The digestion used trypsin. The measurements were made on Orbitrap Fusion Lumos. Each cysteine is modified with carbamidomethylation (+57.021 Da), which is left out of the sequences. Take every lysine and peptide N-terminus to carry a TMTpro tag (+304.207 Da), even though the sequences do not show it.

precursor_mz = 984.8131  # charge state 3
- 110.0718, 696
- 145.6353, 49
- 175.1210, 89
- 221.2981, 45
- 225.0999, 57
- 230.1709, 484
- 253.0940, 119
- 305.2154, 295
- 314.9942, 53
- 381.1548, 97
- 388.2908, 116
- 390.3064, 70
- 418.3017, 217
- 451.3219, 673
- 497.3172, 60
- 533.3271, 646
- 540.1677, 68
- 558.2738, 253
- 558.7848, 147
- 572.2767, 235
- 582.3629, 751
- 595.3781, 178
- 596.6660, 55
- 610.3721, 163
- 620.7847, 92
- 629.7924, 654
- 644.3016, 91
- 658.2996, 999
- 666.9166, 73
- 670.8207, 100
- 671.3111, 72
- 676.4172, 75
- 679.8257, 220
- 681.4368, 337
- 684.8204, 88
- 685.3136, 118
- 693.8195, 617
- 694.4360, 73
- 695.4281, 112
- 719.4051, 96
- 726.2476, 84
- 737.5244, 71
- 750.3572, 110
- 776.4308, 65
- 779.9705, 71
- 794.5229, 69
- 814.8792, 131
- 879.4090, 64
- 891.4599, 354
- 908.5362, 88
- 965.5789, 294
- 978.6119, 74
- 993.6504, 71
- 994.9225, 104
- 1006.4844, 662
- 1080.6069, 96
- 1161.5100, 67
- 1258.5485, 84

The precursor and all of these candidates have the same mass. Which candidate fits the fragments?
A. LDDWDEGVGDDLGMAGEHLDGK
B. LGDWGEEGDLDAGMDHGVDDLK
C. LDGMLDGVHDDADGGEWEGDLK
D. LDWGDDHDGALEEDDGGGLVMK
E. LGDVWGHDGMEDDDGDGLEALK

Final answer: D, LDWGDDHDGALEEDDGGGLVMK. Ion matches (b and y): 3 for A, 3 for B, 3 for C, 20 for D and 2 for E.

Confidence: 99%
Peak annotations:
* 110.07 = imm. H
* 225.10 = DH-CO internal
* 253.09 = DH internal
* 305.22 = tag ion
* 381.15 = HDGA internal
* 390.31 = a1
* 418.30 = b1
* 451.32 = y1
* 533.33 = b2
* 572.28 = b7 2+
* 582.36 = y2
* 620.78 = b8-H2O 2+
* 629.79 = b8 2+
* 658.30 = b9 2+
* 681.44 = y3
* 684.82 = b10-H2O 2+
* 693.82 = b10 2+
* 719.41 = b3
* 750.36 = b11 2+
* 776.43 = b4
* 794.52 = y4
* 814.88 = b12 2+
* 879.41 = b13 2+
* 891.46 = b5
* 965.58 = y7
* 1006.48 = b6
* 1080.61 = y8
* 1258.55 = b8